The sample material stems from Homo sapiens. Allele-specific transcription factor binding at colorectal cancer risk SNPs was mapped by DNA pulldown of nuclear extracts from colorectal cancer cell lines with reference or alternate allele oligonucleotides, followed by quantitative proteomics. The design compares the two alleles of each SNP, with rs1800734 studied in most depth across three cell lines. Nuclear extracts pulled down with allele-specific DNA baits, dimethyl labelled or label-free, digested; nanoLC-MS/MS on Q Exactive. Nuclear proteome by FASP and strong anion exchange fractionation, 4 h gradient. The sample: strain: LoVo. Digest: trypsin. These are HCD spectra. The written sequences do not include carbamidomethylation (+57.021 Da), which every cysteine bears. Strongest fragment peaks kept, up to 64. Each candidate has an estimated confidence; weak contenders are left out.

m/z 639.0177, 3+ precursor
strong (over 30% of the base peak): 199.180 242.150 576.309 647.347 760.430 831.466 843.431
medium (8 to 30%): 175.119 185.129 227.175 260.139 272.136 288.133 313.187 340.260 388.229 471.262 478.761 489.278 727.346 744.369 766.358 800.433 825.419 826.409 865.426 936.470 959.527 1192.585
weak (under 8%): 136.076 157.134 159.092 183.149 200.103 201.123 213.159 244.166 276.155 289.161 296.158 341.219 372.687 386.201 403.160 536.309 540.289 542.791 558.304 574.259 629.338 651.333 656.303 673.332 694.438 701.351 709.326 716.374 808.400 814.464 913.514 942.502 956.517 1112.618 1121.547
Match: (+43.01)-TWDKVAVLQALASTVNR - highly likely; else TWDK(+43.01)VAVLQALASTVNR - less likely
The site of the modification is ambiguous.
Modifications: carbamylation on the N-terminus; Elemental formula: C84H139N25O26; Calculated mass: 1914.0323 Da; Protein: Small ribosomal subunit protein mS39 (PTCD3, Q96EY7); Observed mass: 1914.031 Da; Residues the ladder does not order: T1-K4
Ions assigned for the first candidate: 157.134 = int AL-CO, 159.092 = imm. W, 175.119 = y1, 185.129 = int AL, 200.103 = int QA, 201.123 = int TV, 213.159 = int VL, 242.150 = int LQ, 272.136 = y2-NH3, 289.161 = y2, 313.187 = int LQA, 341.219 = int VLQ, 372.687 = b6(2+), 388.229 = y3, 471.262 = y4-H2O, 478.761 = b8(2+), 489.278 = y4, 542.791 = b9(2+), 558.304 = y5-H2O, 574.259 = b4, 576.309 = y5, 629.338 = y6-H2O, 647.347 = y6, 656.303 = b5-NH3, 673.332 = b5, 716.374 = a6, 727.346 = b6-NH3, 744.369 = b6, 760.430 = y7, 825.419 = b7-H2O, 826.409 = b7-NH3, 831.466 = y8, 843.431 = b7, 942.502 = y9-NH3, 956.517 = b8, 959.527 = y9